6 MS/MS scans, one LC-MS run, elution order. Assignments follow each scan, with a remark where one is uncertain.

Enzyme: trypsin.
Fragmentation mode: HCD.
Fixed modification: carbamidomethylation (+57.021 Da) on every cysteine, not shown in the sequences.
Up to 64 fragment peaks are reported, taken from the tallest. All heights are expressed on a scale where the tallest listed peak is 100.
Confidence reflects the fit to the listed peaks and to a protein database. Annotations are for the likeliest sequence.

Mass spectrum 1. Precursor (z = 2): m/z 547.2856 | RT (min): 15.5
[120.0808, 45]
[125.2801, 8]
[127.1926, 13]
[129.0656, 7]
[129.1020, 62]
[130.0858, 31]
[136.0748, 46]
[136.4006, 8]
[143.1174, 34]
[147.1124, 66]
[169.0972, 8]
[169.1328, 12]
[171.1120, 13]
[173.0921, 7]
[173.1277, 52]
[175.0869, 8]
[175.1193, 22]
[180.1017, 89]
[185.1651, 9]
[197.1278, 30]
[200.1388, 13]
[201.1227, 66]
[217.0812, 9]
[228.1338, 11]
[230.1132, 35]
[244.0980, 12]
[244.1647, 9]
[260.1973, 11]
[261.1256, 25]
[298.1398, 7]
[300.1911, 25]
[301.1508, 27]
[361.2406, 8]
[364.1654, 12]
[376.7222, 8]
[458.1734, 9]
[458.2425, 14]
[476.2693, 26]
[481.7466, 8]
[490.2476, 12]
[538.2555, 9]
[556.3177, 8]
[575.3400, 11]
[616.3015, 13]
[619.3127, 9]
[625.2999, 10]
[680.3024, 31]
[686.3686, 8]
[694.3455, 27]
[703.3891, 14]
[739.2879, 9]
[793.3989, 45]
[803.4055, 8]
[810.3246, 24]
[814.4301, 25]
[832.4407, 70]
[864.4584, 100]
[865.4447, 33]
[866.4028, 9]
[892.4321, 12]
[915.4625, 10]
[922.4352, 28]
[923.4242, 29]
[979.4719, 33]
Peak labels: 147.1124 = y1; 260.1973 = y2; 361.2406 = y3; 476.2693 = y4; 575.3400 = y5; 703.3891 = y6; 832.4407 = y7; 979.4719 = y8; 490.2476 = y8++; 261.1256 = b2; 129.1020 = y1-H2O; 130.0858 = y1-NH3; 686.3686 = y6-NH3; 814.4301 = y7-H2O; 458.2425 = y8-CH4SO++; 197.1278 = b2-CH4SO
Top hit: LM(ox)EQVDTIK with an M+1 precursor (near certain, 99%)

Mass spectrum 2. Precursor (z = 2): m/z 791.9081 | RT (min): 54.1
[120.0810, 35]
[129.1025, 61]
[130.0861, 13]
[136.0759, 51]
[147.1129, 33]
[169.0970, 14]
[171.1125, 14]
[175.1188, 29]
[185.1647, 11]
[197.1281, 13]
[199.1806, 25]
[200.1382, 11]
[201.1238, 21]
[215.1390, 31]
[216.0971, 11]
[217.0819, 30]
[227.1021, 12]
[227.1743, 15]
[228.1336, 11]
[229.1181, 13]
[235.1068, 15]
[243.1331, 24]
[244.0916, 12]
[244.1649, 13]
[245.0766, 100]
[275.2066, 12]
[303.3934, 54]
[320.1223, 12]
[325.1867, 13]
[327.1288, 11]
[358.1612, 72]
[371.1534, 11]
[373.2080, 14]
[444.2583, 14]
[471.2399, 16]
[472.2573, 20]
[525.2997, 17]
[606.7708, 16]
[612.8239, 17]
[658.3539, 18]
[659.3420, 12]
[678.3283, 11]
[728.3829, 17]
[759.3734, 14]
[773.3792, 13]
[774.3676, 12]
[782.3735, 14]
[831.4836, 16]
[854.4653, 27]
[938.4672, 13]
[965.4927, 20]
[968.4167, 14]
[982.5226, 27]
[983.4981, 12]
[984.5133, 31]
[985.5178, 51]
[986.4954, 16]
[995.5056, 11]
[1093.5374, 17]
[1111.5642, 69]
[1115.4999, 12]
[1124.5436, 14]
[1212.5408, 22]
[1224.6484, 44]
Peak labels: 147.1129 = y1; 275.2066 = y2; 525.2997 = y4; 854.4653 = y7; 982.5226 = y8; 1111.5642 = y9; 1224.6484 = y10; 612.8239 = y10++; 245.0766 = b2; 358.1612 = b3; 471.2399 = b4; 129.1025 = y1-H2O; 130.0861 = y1-NH3; 965.4927 = y8-NH3; 217.0819 = a2; 136.0759 = Y immonium
Top hit: DEIIEQSELSYKK with an M+1 precursor (near certain, 99%)

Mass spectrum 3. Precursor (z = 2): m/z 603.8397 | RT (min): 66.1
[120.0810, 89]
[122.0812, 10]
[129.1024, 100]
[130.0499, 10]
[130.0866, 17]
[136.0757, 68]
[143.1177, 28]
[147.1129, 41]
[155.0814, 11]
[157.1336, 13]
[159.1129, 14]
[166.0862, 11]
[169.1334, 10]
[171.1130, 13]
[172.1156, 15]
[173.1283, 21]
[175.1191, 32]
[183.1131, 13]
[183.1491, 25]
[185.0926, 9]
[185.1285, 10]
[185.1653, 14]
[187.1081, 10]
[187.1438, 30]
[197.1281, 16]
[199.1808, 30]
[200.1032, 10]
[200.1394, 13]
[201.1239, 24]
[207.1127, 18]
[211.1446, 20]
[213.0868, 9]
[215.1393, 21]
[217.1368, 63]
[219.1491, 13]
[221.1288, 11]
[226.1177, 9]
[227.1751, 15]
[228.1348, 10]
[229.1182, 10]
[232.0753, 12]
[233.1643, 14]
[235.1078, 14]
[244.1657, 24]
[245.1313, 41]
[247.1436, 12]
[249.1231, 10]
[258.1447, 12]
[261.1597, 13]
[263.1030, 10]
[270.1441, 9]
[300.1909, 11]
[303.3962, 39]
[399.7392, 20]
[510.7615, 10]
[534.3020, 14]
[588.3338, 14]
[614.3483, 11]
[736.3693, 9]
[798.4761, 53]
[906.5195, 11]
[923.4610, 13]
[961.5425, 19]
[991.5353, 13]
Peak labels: 147.1129 = y1; 588.3338 = y6; 798.4761 = y8; 399.7392 = y8++; 961.5425 = y9; 245.1313 = b2; 129.1024 = y1-H2O; 130.0866 = y1-NH3; 200.1394 = y2-H2O; 201.1239 = y2-NH3; 217.1368 = a2; 136.0757 = Y immonium
Top hit: MLYPLAVEAAK with an M+1 precursor (toss-up, 60%)

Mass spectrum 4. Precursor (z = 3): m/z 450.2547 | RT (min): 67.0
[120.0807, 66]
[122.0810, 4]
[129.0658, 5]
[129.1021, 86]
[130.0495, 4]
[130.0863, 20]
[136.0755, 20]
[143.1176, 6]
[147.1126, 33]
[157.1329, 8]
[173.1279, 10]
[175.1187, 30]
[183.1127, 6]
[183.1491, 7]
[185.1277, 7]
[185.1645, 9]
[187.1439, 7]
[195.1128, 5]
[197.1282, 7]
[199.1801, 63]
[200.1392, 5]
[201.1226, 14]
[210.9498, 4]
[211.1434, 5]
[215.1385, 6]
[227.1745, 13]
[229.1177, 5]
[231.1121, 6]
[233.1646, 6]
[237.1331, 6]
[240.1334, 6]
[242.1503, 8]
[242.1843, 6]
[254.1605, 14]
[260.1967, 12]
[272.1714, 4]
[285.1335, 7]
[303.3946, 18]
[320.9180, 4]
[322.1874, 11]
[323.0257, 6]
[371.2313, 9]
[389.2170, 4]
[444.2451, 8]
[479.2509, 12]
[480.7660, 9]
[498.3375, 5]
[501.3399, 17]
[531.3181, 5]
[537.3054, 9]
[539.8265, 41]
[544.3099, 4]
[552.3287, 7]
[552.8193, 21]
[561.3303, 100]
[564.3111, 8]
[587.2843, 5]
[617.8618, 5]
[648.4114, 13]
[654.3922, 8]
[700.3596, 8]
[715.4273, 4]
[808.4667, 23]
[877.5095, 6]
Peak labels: 147.1126 = y1; 260.1967 = y2; 501.3399 = y4; 648.4114 = y5; 242.1843 = b2; 371.2313 = b3; 700.3596 = b6; 129.1021 = y1-H2O; 130.0863 = y1-NH3; 444.2451 = p-NH3+++; 389.2170 = internal FLQ; 120.0807 = F immonium
Top hit: LKEEEAFLQLK with an M+1 precursor (near certain, 99%)

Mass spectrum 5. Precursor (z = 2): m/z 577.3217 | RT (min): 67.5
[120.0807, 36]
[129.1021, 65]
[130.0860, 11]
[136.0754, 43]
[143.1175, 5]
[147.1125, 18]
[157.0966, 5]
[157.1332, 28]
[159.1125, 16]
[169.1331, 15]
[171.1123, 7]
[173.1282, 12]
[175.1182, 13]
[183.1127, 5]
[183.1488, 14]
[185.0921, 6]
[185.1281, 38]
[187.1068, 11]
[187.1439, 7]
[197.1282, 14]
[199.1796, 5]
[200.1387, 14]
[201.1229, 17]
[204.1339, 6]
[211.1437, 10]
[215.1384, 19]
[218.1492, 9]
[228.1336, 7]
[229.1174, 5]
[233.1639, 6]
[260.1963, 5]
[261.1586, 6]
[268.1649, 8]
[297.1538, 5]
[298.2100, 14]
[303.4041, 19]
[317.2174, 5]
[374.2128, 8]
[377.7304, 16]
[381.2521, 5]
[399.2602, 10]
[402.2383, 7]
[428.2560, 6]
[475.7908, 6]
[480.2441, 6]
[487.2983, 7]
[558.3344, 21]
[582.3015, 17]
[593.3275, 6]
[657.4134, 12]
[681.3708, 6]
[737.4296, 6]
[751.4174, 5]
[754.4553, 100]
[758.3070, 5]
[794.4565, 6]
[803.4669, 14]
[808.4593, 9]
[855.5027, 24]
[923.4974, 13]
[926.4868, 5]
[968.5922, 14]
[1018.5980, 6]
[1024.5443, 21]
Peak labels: 175.1182 = y1; 582.3015 = y4; 681.3708 = y5; 794.4565 = y6; 923.4974 = y7; 1024.5443 = y8; 120.0807 = F immonium; 136.0754 = Y immonium
Top hit: KTELVPYFR with an M+1 precursor (very likely, 90%)

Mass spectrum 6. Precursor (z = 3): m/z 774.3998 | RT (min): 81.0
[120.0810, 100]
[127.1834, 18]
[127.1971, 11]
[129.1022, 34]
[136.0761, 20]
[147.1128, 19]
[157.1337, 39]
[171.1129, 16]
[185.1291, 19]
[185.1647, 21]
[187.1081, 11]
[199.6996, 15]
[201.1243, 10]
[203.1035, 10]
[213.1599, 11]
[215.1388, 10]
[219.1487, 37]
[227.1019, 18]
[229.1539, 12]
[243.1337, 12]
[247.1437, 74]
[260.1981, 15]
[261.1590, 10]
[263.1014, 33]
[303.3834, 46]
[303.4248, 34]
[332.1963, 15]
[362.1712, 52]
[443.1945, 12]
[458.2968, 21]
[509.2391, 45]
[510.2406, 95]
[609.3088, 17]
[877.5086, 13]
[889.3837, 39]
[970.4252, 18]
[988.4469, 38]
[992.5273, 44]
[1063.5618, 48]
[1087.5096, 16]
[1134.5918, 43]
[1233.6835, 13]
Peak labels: 147.1128 = y1; 260.1981 = y2; 877.5086 = y7; 992.5273 = y8; 1063.5618 = y9; 1134.5918 = y10; 1233.6835 = y11; 213.1599 = b2; 889.3837 = b8; 988.4469 = b9; 1087.5096 = b10; 129.1022 = y1-H2O; 970.4252 = b9-H2O; 185.1647 = a2; 120.0810 = F immonium
Top hit: LVTESDEDVVVAADFEDLLLK with an M+1 precursor (near certain, 99%)